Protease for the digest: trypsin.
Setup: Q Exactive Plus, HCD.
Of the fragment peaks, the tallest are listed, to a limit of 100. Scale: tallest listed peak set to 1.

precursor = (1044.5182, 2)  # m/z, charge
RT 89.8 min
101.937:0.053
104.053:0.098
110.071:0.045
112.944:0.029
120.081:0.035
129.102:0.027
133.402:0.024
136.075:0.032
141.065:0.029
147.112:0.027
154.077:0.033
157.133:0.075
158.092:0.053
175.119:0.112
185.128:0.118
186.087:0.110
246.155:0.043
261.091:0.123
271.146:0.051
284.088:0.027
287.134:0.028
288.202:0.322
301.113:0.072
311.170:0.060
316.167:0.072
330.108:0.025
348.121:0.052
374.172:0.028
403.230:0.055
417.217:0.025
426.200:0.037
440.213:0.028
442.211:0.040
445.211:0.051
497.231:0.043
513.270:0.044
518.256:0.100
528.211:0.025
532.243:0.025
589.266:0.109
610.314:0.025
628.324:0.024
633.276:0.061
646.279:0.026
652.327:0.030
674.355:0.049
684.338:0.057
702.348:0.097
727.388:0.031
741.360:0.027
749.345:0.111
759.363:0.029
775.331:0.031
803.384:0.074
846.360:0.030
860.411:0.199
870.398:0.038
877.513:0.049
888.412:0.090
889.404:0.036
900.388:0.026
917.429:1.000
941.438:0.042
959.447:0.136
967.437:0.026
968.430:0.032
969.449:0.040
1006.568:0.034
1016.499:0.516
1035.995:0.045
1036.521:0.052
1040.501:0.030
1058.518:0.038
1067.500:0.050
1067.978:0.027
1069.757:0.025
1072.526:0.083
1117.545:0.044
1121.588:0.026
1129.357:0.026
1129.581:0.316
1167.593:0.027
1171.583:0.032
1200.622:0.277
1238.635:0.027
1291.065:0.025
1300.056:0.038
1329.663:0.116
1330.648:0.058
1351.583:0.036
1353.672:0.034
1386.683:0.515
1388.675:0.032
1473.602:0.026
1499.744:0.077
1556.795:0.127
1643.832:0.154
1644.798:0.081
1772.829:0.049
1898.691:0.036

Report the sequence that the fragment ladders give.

The neutral mass of the precursor (m/z 1044.5182, 2+) is 2087.022 Da.

y series | from C-terminus | start H2O + H+ (19.018):
y1 175.119: +156.101 = R
y2 288.202: +113.083 = L/I
y3 403.230: +115.028 = D
y4 518.256: +115.026 = D
y5 633.276: +115.020 = D
y7 803.384: +170.108 = maybe A + V, or G + L/I; order not shown
y8 860.411: +57.027 = G
y9 917.429: +57.018 = G
y10 1016.499: +99.070 = V
y11 1129.581: +113.082 = L/I
y12 1200.622: +71.041 = A
y13 1329.663: +129.041 = E
y14 1386.683: +57.020 = G
y16 1556.795: +170.112 = maybe A + V, or G + L/I; order not shown
y17 1643.832: +87.037 = S
Step from the last y ion to MH+: 444.20 = a gap, not read here

b series, N-terminal residue first, counted from a proton (1.007):
b2 185.128: +184.121 = maybe A + L/I; order not shown
b3 316.167: +131.039 = M
b4 445.211: +129.044 = E
b5 532.243: +87.032 = S
b6 589.266: +57.023 = G
b7 702.348: +113.082 = L/I
b8 759.363: +57.015 = G
b9 888.412: +129.049 = E
b10 959.447: +71.035 = A
b11 1072.526: +113.079 = L/I

From these steps alone: (184.121 Da)MESGLGEALVGG(170.108 Da)DDDLR. Each L may be isoleucine.

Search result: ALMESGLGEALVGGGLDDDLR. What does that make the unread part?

AL accounts for the 184.121 gap (calc. 184.121).
GL accounts for the 170.108 gap (calc. 170.106).
Peptide mass: 2087.020 Da (calculated).

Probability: 99%
Assigned peaks: y1 (175.119) | y2 (288.202) | y3 (403.230) | y4 (518.256) | y5 (633.276) | y7 (803.384) | y8 (860.411) | y9 (917.429) | y10 (1016.499) | y11 (1129.581) | y12 (1200.622) | y13 (1329.663) | y14 (1386.683) | y16 (1556.795) | y17 (1643.832) | b2 (185.128) | b3 (316.167) | b4 (445.211) | b5 (532.243) | b6 (589.266) | b7 (702.348) | b8 (759.363) | b9 (888.412) | b10 (959.447) | b11 (1072.526) | y1-NH3 (158.092) | b7-H2O (684.338) | b8-H2O (741.360) | b9-H2O (870.398) | b10-H2O (941.438) | a2 (157.133) | a4 (417.217) | a7 (674.355) | prec-NH3++ (1035.995) | internal-ME (261.091) | internal-MES (348.121) | internal-LME (374.172) | M immonium (104.053)